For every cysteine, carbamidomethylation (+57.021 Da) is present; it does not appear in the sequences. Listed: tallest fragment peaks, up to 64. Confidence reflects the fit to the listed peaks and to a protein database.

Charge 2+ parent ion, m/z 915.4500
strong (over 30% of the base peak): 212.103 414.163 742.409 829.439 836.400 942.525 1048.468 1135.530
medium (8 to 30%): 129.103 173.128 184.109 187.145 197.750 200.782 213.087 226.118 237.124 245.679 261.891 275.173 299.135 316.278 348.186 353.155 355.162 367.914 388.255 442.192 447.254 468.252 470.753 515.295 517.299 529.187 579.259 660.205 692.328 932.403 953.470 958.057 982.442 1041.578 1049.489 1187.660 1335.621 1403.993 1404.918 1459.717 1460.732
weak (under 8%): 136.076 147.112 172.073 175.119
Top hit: ASPNSDDTVLSPQELQK isolated at M+1, probability 0.65; alternatively ASPN[Deamidated]SDDTVLSPQELQK, probability 0.25
Taxon: Homo sapiens; Precursor neutral mass: 1828.885 Da (M+1 peak)
Ion assignments (best match): 942.525 [y8], 742.409 [y6], 829.439 [y7], 414.163 [internal PNSD], 529.187 [internal PNSDD], 129.103 [y1-18], 299.135 [internal SPN], 355.162 [internal PQE], 1460.732 [y13 isotope], 1459.717 [y13], 982.442 [b10-18], 275.173 [y2], 442.192 [internal SPQE], 388.255 [y3], 517.299 [y4], 147.112 [y1]

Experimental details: organism=Homo sapiens. Recorded for this sample: material: colon mucosa biopsy (sigmoid); clinical group: healthy control; method: nanoLC C18, Q Exactive Plus, positive DDA, label-free. Peptides were produced with trypsin as the protease. The experiment used HCD for fragmentation.